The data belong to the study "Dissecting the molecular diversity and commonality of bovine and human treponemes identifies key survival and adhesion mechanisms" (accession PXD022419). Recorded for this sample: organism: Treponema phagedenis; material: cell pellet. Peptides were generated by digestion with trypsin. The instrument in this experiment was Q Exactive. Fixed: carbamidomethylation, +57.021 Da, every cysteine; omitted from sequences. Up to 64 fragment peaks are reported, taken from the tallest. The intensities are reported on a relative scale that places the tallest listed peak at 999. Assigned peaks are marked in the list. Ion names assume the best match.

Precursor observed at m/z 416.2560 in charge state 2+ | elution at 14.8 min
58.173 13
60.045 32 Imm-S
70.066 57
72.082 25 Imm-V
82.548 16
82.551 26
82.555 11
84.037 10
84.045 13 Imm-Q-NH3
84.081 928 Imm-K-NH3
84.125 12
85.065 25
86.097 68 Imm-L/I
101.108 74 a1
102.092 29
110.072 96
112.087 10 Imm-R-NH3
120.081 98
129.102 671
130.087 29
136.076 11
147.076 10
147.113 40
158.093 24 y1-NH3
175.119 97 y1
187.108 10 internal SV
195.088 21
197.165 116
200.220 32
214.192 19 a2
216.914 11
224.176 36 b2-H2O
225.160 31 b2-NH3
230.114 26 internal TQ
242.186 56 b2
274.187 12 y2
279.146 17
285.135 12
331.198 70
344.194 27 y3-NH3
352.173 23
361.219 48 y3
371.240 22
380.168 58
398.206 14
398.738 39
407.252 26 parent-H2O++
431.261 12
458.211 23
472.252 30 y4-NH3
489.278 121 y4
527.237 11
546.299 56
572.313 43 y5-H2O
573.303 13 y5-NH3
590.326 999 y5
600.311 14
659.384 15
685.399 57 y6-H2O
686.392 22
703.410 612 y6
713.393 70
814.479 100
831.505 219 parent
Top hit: KLTQSVR, confident, 99%
Modifications: none | Molecular formula: C35H66N12O11 | Neutral mass: 830.497 Da | Order taken from the database: none